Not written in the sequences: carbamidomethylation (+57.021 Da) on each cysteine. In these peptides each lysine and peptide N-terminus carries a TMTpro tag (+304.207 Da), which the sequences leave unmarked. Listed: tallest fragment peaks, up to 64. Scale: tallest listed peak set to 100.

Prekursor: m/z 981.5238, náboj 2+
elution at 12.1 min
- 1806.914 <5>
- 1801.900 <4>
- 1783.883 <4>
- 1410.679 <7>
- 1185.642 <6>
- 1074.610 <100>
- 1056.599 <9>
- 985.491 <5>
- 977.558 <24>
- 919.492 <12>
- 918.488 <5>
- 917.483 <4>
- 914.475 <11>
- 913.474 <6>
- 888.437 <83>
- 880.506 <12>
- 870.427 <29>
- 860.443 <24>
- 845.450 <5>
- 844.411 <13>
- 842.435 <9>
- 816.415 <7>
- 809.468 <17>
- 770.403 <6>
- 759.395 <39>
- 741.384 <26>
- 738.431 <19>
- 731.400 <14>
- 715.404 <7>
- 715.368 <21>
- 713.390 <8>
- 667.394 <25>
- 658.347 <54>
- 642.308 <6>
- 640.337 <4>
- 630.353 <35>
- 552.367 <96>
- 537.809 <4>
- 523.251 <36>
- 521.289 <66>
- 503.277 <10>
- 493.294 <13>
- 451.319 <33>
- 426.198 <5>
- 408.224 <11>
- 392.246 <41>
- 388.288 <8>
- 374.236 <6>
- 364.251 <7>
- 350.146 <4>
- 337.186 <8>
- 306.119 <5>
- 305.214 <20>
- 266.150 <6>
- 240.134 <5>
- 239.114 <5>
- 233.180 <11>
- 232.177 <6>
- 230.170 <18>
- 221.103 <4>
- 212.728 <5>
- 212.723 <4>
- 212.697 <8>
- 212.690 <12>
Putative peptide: SEHTEPPAAADTK, probability 99%
Modifications: only the fixed ones | Chemical formula: C72[13C]14H138N18[15N]4O29 | Calculated mass: 1961.0351 Da | Protein match: Na(+)/H(+) exchange regulatory cofactor NHE-RF1 (Nherf1, Q9JJ19) | Position in protein: 117-129 | Measured neutral mass: 1961.033 Da | Residues the ladder does not order: none
Peak assignments:
- 1806.914 <5> ?
- 1801.900 <4> ?
- 1783.883 <4> ?
- 1410.679 <7> b(11)
- 1185.642 <6> y(9)-H2O
- 1074.610 <100> y(8)
- 1056.599 <9> y(8)-H2O
- 985.491 <5> b(6)
- 977.558 <24> y(7)
- 919.492 <12> ?
- 918.488 <5> ?
- 917.483 <4> ?
- 914.475 <11> ?
- 913.474 <6> ?
- 888.437 <83> b(5)
- 880.506 <12> y(6)
- 870.427 <29> b(5)-H2O
- 860.443 <24> a(5)
- 845.450 <5> ?
- 844.411 <13> ?
- 842.435 <9> ?
- 816.415 <7> ?
- 809.468 <17> y(5)
- 770.403 <6> ?
- 759.395 <39> b(4)
- 741.384 <26> b(4)-H2O
- 738.431 <19> y(4)
- 731.400 <14> a(4)
- 715.404 <7> ?
- 715.368 <21> ?
- 713.390 <8> ?
- 667.394 <25> y(3)
- 658.347 <54> b(3)
- 642.308 <6> ?
- 640.337 <4> b(3)-H2O
- 630.353 <35> a(3)
- 552.367 <96> y(2)
- 537.809 <4> y(8)(2+)
- 523.251 <36> internal-PPAAAD
- 521.289 <66> b(2)
- 503.277 <10> b(2)-H2O
- 493.294 <13> a(2)
- 451.319 <33> y(1)
- 426.198 <5> internal-PAAAD
- 408.224 <11> internal-PPAAA
- 392.246 <41> b(1)
- 388.288 <8> ?
- 374.236 <6> ?
- 364.251 <7> a(1)
- 350.146 <4> ?
- 337.186 <8> internal-PPAA
- 306.119 <5> ?
- 305.214 <20> whole tag
- 266.150 <6> internal-PPA
- 240.134 <5> internal-PAA
- 239.114 <5> internal-HT
- 233.180 <11> ?
- 232.177 <6> ?
- 230.170 <18> ?
- 221.103 <4> internal-HT-H2O
- 212.728 <5> ?
- 212.723 <4> ?
- 212.697 <8> ?
- 212.690 <12> ?

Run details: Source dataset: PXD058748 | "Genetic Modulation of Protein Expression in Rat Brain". In terms of species, the sample is from Rattus norvegicus. Sample conditions: material: whole brain. The digesting enzyme was trypsin. For these measurements the instrument was Orbitrap Fusion and fragmentation was done by HCD.